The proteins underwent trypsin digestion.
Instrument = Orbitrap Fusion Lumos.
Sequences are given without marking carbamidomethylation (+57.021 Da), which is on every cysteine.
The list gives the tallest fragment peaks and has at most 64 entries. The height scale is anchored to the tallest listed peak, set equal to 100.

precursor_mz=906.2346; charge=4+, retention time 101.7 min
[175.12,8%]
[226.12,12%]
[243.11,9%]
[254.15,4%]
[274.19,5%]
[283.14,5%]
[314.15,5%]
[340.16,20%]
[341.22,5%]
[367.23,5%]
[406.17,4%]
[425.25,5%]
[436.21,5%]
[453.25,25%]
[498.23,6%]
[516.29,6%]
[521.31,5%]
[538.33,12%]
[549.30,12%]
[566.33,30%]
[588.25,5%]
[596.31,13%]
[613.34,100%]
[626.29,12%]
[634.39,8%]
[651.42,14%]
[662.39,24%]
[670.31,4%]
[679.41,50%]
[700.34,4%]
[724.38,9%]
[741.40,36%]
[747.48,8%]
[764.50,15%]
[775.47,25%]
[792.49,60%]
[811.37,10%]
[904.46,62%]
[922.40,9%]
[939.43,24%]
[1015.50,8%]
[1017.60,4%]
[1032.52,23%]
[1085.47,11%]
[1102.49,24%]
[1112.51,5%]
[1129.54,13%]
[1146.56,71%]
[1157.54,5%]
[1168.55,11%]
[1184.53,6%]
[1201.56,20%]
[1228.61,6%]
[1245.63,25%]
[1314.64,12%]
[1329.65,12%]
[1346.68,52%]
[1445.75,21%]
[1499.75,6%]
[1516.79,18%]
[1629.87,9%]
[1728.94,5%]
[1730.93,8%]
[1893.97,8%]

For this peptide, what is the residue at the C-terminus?
Arginine, symbol R.

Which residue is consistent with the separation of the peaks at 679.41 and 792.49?
The observed gap, 113.08, agrees with the residue mass of leucine or isoleucine (L/I), 113.08.

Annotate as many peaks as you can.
{"175.12": "y1", "274.19": "y2", "516.29": "y4", "613.34": "y5", "741.40": "y6", "904.46": "y7", "1032.52": "y8", "1146.56": "y9", "1245.63": "y10", "1346.68": "y11", "1445.75": "y12", "1516.79": "y13", "1629.87": "y14", "1728.94": "y15", "453.25": "b4", "566.33": "b5", "679.41": "b6", "792.49": "b7", "1730.93": "b16", "1893.97": "b17", "596.31": "y5-17", "724.38": "y6-17", "1015.50": "y8-17", "1129.54": "y9-17", "1228.61": "y10-17", "1329.65": "y11-17", "1499.75": "y13-17", "549.30": "b5-17", "662.39": "b6-17", "775.47": "b7-17", "425.25": "a4", "538.33": "a5", "651.42": "a6", "764.50": "a7", "226.12": "internal-PQ", "243.11": "internal-QN", "283.14": "internal-PQG", "314.15": "internal-QQG", "340.16": "internal-PQN", "341.22": "internal-NLL", "406.17": "internal-NQY", "498.23": "internal-PQGSQ", "626.29": "internal-PQGSQQ"}

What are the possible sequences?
{"LPQNLLLPQGSQQGQQYVLAVTVNQYQPNQVR": "99%"}